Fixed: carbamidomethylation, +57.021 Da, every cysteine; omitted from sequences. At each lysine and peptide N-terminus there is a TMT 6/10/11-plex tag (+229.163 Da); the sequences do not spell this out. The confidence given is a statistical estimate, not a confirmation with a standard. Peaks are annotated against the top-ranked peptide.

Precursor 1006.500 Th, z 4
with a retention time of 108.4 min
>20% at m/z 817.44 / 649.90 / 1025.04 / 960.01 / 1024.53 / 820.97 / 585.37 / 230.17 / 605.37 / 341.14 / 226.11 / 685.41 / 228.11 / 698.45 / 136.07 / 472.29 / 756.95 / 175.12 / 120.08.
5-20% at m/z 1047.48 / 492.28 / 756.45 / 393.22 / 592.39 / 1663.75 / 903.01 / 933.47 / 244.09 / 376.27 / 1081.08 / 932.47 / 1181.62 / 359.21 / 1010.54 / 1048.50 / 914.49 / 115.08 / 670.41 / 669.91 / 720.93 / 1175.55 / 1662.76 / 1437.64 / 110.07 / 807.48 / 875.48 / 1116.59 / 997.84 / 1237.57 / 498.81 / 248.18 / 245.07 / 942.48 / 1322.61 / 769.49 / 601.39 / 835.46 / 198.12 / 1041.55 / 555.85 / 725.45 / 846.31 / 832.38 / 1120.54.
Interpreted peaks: 175.12 [y1]; 393.22 [y3]; 492.28 [y4]; 605.37 [y5]; 817.44 [y7]; 932.47 [y8]; 1175.55 [y10]; 1322.61 [y11]; 1437.64 [y12]; 1662.76 [y14]; 359.21 [b1]; 472.29 [b2]; 585.37 [b3]; 698.45 [b4]; 769.49 [b5]; 592.39 [b7²⁺]; 649.90 [b8²⁺]; 685.41 [b9²⁺]; 720.93 [b10²⁺]; 756.45 [b11²⁺]; 820.97 [b12²⁺]; 960.01 [b14²⁺]; 1024.53 [b15²⁺]; 1081.08 [b16²⁺]; 1116.59 [b17²⁺]; 198.12 [internal-PQ-CO]; 226.11 [internal-PQ]; 244.09 [internal-QD]; 245.07 [internal-DE]; 341.14 [internal-PQD]; 120.08 [Imm-F]; 136.07 [Imm-Y]; 230.17 [whole tag]; 756.95 [b11²⁺ iso1]; 1025.04 [b15²⁺ iso1]; 1663.75 [y14 iso1]
Call: ELILAGKDAAAEYDELAEPQDFQDDPDIVAFR
Confidence: 99%
Other possibilities: none
Elemental formula: C174[13C]8H278N40[15N]2O60
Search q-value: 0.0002
Protein: Dynactin subunit 4 (Dctn4, Q8CBY8)
Position in protein: 371-402
Measured neutral mass: 4021.971 Da
Order not shown by the fragments: G6-K7, Y13-D14, P19-Q20, Q23-D24, P26-D27, A30-F31

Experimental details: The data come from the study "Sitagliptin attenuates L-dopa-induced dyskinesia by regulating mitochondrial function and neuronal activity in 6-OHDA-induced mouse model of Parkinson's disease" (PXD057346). The specimen is from Mus musculus. Experimental condition: run type: fraction series; material: striatum; mixed conditions: vehicle + L-dopa and sitagliptin + L-dopa; fraction: fraction 09. The peptides result from digestion with trypsin. Instrument: Orbitrap Exploris 240 (fragmentation by HCD).